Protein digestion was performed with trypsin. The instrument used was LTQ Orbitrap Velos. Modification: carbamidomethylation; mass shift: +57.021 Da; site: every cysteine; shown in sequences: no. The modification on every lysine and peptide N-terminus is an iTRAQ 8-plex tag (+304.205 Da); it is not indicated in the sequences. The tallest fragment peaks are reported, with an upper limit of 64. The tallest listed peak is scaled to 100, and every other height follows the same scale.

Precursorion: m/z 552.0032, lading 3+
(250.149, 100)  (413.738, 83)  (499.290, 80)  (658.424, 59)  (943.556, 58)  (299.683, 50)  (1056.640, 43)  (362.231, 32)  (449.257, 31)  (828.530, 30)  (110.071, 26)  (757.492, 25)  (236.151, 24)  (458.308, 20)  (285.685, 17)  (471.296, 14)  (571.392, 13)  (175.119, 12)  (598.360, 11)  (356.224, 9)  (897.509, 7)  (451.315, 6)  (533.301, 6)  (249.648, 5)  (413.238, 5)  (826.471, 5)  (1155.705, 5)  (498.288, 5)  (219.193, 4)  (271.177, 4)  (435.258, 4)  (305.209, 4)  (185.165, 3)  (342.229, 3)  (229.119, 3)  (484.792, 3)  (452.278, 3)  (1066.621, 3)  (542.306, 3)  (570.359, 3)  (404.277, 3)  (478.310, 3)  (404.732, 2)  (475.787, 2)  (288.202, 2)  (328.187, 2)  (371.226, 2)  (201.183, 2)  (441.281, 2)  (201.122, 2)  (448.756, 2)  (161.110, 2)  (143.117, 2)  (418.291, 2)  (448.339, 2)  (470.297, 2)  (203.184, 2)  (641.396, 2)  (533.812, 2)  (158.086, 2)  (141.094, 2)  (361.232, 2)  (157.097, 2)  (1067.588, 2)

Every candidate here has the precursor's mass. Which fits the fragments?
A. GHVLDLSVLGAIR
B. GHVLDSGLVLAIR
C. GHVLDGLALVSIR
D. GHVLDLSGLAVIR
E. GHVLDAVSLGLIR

Candidate E, GHVLDAVSLGLIR.

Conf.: 99%
Peak identities: 175.119 = y1, 288.202 = y2, 458.308 = y4, 571.392 = y5, 658.424 = y6, 757.492 = y7, 828.530 = y8, 943.556 = y9, 1056.640 = y10, 1155.705 = y11, 362.231 = b1, 499.290 = b2, 250.149 = b2(2+), 598.360 = b3, 299.683 = b3(2+), 356.224 = b4(2+), 826.471 = b5, 413.738 = b5(2+), 897.509 = b6, 449.257 = b6(2+), 542.306 = b8(2+), 271.177 = y2-NH3, 441.281 = y4-NH3, 641.396 = y6-NH3, 404.732 = b5-H2O(2+), 533.301 = b8-H2O(2+), 471.296 = a2, 570.359 = a3, 201.122 = int(SL), 229.119 = int(LD), 328.187 = int(VLD), 371.226 = int(AVSL), 110.071 = immonium H